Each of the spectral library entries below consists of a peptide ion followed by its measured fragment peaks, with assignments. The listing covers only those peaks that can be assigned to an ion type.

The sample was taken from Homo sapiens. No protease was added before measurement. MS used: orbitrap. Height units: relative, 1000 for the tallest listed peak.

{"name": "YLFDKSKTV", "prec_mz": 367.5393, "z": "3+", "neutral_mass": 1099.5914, "mass_to_charge": [84.081, 86.097, 88.040, 118.087, 120.081, 136.076, 198.124, 201.124, 216.135, 219.135, 233.166, 235.108, 244.130, 249.160, 259.146, 261.162, 263.104, 277.156, 339.196, 347.231, 391.199, 403.725, 416.252, 434.259, 459.256, 469.271, 478.229, 562.358, 659.374, 677.384, 824.458], "y": [82, 414, 25, 54, 290, 1000, 20, 29, 85, 53, 142, 23, 45, 153, 17, 29, 21, 19, 42, 26, 25, 23, 17, 39, 53, 32, 30, 68, 24, 123, 161], "ann": ["immonium K-17", "immonium L/I", "immonium D", "y(1)", "immonium F", "immonium Y", "internal KS-18", "y(2)-18", "internal KS", "y(2)", "internal LF-28", "internal FD-28", "internal DK", "a(2)", "b(2)-18", "internal LF", "internal FD", "b(2)", "y(6)^2", "y(3)", "internal FDK", "y(7)-18^2", "y(4)-18", "y(4)", "internal DKSK", "y(8)^2", "internal FDKS", "y(5)", "y(6)-18", "y(6)", "y(7)"]}
Chance of being right: 0.99

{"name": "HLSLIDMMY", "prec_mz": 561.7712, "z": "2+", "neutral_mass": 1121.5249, "mass_to_charge": [86.098, 88.040, 110.072, 136.076, 182.082, 338.184, 451.264, 564.347, 679.374], "y": [1000, 322, 208, 311, 389, 410, 290, 540, 232], "ann": ["immonium L/I", "immonium D", "immonium H", "immonium Y", "y(1)", "b(3)", "b(4)", "b(5)", "b(6)"]}
Chance of being right: 0.99

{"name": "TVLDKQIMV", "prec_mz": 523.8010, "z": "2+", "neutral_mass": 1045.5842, "mass_to_charge": [74.061, 84.045, 84.082, 86.097, 101.072, 104.053, 118.087, 173.129, 201.124, 229.119, 242.150, 244.130, 249.127, 357.214, 370.246, 429.231, 485.273, 501.285, 557.328, 618.362, 667.373, 685.389, 733.388, 798.475, 846.474], "y": [40, 40, 105, 518, 120, 203, 103, 1000, 290, 21, 35, 36, 83, 42, 39, 23, 166, 22, 26, 36, 48, 130, 25, 71, 55], "ann": ["a(1)", "immonium Q-17", "immonium K-17", "immonium L/I", "immonium Q", "immonium M", "y(1)", "a(2)", "b(2)", "internal LD", "internal QI", "internal DK", "y(2)", "internal LDK", "internal KQI", "b(4)", "internal LDKQ", "internal KQIM", "b(5)", "y(5)", "b(6)-18", "b(6)", "y(6)", "b(7)", "y(7)"]}
Chance of being right: 0.99

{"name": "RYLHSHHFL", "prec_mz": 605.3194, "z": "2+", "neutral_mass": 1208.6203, "mass_to_charge": [86.097, 110.072, 112.088, 120.082, 136.076, 247.130, 257.141, 275.126, 279.171, 285.135, 303.147, 388.701, 397.707, 405.259, 416.231, 433.258, 466.237, 475.244, 530.762, 539.770, 553.289, 570.317, 639.338, 640.321, 657.346, 766.412, 776.394, 777.378, 794.408, 903.468, 913.456, 931.463], "y": [73, 1000, 32, 306, 44, 40, 132, 40, 85, 168, 59, 42, 82, 27, 200, 31, 466, 31, 30, 124, 35, 144, 38, 36, 152, 330, 51, 92, 920, 36, 135, 70], "ann": ["immonium L/I", "immonium H", "immonium R-17", "immonium F", "immonium Y", "internal HH-28", "internal HF-28", "internal HH", "y(2)", "internal HF", "b(2)-17", "b(6)-18^2", "b(6)^2", "a(3)", "y(3)", "b(3)", "b(7)^2", "internal LHSH", "b(8)-18^2", "b(8)^2", "y(4)", "b(4)", "b(5)-18", "y(5)", "b(5)", "a(6)", "b(6)-18", "y(6)", "b(6)", "a(7)", "b(7)-18", "b(7)"]}
Chance of being right: 0.99